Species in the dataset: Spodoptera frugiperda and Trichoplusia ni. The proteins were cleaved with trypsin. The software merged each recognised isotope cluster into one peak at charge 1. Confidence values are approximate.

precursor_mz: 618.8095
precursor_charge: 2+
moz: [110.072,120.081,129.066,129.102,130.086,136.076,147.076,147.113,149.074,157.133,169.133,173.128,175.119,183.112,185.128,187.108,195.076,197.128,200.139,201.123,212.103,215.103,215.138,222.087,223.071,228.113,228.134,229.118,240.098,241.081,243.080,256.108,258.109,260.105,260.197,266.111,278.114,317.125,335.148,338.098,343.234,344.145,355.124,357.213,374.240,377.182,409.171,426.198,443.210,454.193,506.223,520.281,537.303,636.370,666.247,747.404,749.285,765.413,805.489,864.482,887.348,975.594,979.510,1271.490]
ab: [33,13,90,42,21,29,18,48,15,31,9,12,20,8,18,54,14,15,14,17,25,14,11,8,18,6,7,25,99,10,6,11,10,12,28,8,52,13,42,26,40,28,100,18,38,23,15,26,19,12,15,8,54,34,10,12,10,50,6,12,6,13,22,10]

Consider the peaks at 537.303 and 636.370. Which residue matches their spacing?
The difference is 99.067, which corresponds to valine (V), residue mass 99.068.

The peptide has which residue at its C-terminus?
Lysine, i.e. K.

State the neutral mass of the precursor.
First m/z − 1.00728, then × 2: 1235.604 Da.

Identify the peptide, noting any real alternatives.
  EQDVEVYNIK | 99%

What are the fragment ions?
y1-18 = 129.102, y1-17 = 130.086, immonium Y = 136.076, y1 = 147.113, b2-18 = 240.098, b2-17 = 241.081, b2 = 258.109, y2 = 260.197, internal DVE = 344.145, b3-18 = 355.124, y3-17 = 357.213, y3 = 374.240, internal VYN = 377.182, internal DVEV = 443.210, b4-18 = 454.193, internal EVYN = 506.223, y4-17 = 520.281, y4 = 537.303, y5 = 636.370, y6-18 = 747.404, y6 = 765.413, y7 = 864.482, y8 = 979.510

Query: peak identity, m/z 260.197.
m/z 260.197 is assigned as y2, that is, the last 2 residues (IK), charge 1+.

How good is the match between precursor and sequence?
Compared with the calculated m/z (618.8090), the error amounts to +0.9 ppm.

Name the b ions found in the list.
b2.